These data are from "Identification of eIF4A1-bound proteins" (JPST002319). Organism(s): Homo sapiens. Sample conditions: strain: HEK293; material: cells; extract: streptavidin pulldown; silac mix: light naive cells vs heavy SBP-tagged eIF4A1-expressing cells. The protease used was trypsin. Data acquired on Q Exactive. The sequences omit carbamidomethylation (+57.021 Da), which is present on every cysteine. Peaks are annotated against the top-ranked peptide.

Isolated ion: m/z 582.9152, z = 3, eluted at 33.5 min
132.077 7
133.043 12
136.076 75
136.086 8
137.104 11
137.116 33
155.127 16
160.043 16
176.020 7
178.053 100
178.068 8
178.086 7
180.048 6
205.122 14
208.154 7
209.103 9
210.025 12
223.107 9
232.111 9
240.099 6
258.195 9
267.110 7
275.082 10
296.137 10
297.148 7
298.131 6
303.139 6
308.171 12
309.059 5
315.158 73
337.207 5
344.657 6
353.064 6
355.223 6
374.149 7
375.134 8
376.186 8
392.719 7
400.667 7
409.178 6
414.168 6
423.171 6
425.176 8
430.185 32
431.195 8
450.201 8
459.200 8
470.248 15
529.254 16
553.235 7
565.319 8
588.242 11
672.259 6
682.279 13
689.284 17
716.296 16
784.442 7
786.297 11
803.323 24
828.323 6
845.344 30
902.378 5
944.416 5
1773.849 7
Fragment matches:
- 155.127: y1
- 315.158: y2
- 430.185: y3
- 529.254: y4
- 689.284: y5
- 803.323: y6
- 459.200: b4
- 588.242: b5
- 716.296: b6
- 845.344: b7
- 423.171: b7++
- 944.416: b8
- 137.116: y1-H2O
- 297.148: y2-H2O
- 298.131: y2-NH3
- 672.259: y5-NH3
- 786.297: y6-NH3
- 828.323: b7-NH3
- 414.168: b7-H2O++
- 223.107: a2
- 209.103: int AH
- 267.110: int HE
- 275.082: int NC
- 296.137: int SAH
- 374.149: int VNC
- 375.134: int CVD
- 425.176: int SAHE
- 133.043: imm. C(cam)
- 136.076: imm. Y
First choice: YSAHEQEVNCVDCK(+8)
Probability correct: 99%
Error: +0.5 ppm; Backbone bonds with an ion: 10 of 13; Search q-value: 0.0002; Source protein: F-box/WD repeat-containing protein 4 (FBXW4, P57775); Position in protein: 198-211; Measured neutral mass: 1745.724 Da